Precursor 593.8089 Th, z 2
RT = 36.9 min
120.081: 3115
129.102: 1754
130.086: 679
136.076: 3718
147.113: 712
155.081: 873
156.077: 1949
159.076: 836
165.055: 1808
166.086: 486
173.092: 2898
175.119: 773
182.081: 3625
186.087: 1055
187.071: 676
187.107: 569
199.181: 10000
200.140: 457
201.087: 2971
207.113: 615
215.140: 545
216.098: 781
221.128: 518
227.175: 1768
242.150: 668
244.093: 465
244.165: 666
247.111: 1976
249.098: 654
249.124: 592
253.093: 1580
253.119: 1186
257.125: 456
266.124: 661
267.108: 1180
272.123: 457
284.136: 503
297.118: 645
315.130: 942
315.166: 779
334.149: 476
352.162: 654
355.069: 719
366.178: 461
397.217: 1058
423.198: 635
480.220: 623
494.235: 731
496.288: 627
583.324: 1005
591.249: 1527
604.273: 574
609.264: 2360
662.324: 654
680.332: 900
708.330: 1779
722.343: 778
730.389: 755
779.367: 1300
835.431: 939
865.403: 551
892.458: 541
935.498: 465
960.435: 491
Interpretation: IIENLHDVAY
Certainty: more likely than not, 75%
Peak assignments: 199.18 [a2+], 136.08 [imm Y], 182.08 [y1+], 227.18 [b2+], 253.12 [y2+], 835.43 [b7+], 494.24 [int(ENLH)], 352.16 [int(HDV)], 423.20 [int(HDVA)], 480.22 [int(NLHD)], 604.27 [y5+], 960.44 [y8+], 366.18 [int(LHD)]

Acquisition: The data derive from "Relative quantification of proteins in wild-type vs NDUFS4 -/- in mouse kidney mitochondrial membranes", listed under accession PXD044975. Organism of origin: Mus musculus. The sample: material: kidney mitochondrial membranes; genotype: wild type; health: healthy; time: age 4-5 weeks. For digestion, trypsin was used. Note that the data were acquired on Q Exactive HF with HCD fragmentation.